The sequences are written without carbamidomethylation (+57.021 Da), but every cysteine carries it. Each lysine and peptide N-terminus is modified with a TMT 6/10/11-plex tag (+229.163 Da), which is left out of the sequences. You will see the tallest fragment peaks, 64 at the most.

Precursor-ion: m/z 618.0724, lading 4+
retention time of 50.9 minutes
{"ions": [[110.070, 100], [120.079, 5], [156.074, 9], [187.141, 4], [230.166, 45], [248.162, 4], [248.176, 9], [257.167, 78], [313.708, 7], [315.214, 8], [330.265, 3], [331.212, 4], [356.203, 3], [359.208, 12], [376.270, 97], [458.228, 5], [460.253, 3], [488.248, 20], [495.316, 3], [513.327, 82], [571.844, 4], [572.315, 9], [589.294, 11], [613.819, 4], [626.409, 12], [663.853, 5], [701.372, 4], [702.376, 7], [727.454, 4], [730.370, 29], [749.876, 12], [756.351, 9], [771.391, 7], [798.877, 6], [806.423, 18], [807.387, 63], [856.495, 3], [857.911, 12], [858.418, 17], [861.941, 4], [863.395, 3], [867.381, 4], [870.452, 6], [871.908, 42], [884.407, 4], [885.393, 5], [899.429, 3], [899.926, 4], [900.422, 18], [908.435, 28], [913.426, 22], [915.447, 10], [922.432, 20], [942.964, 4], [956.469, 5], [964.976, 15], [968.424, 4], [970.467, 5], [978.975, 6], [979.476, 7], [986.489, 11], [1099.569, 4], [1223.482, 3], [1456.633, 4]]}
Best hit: EEELQGALARGDDETLHK - very strong
Elemental formula: C99[13C]8H175N27[15N]2O37
Theoretical neutral mass: 2468.2913 Da
Precursor error: -12.5 ppm
Share of listed intensity explained: 78%
From protein: Myosin-10 (Myh10, Q61879)
Protein's organism: Mus musculus
Precursor neutral mass: 2468.260 Da
Explained peaks: immonium H = 110.070, tag ion = 230.166, y2++ = 257.167, y3++ = 313.708, a1 = 331.212, b1 = 359.208, y1 = 376.270, a2 = 460.253, b2 = 488.248, y2-H2O = 495.316, y2 = 513.327, a3 = 589.294, precursor-NH3++++ = 613.819, y3 = 626.409, b10++ = 663.853, a4 = 702.376, y4 = 727.454, b4 = 730.370, b12++ = 749.876, b13-NH3++ = 798.877, y13++ = 806.423, b13++ = 807.387, y5 = 856.495, y14-NH3++ = 861.941, b14-NH3++ = 863.395, y14++ = 870.452, b14++ = 871.908, b15-H2O++ = 913.426, b6 = 915.447, b15++ = 922.432, b16-NH3++ = 970.467, b16++ = 978.975, b16++ iso1 = 979.476, b7 = 986.489, b8 = 1099.569

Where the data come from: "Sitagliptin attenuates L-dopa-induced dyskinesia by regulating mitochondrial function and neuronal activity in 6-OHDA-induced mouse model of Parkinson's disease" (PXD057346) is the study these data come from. Derived from Mus musculus. Sample conditions: run type: fraction series; material: striatum; mixed conditions: vehicle + L-dopa and sitagliptin + L-dopa; fraction: fraction 01. Protease for the digest: trypsin. These are HCD spectra acquired on Orbitrap Exploris 240.